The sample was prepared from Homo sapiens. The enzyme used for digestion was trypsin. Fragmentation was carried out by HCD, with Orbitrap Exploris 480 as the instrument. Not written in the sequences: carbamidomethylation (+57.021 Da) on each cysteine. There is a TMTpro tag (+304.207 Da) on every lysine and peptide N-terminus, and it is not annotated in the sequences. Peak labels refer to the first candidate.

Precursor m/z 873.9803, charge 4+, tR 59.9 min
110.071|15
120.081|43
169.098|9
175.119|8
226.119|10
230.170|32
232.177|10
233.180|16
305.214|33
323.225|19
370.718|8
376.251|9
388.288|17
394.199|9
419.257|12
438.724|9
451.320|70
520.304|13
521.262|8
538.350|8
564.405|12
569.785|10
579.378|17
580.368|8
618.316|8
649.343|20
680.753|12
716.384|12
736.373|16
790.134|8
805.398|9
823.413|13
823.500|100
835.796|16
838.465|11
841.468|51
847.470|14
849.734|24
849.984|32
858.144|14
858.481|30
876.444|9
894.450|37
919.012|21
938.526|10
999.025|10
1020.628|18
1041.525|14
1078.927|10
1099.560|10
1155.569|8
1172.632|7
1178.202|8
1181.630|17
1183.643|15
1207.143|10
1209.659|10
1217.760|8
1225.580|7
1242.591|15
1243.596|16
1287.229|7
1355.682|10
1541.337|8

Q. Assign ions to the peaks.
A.
mz,ion
451.320,y_1 +K
579.378,y_2 +Q
823.500,y_4 +PF
938.526,y_5 +D
419.257,b_1 +N
520.304,b_2 +T
649.343,b_3 +E
736.373,b_4 +S
823.413,b_5 +S
894.450,b_6 +A
1041.525,b_7 +F
1155.569,b_9 +GG
1242.591,b_10 +S
1355.682,b_11 +L
1020.628,y_10-H3PO4^2
805.398,b_5-H2O
876.444,b_6-H2O
169.098,int PA
120.081,imm. F
305.214,cleaved tag
1243.596,b_10 13C

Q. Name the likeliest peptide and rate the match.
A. NTESSAFGGSLPAKKS[Phospho]DPFQK
Probability correct: 0.99

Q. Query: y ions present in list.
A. y1, y2, y4 and y5.

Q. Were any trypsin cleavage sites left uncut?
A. The sequence shows 2: after K14 and K15.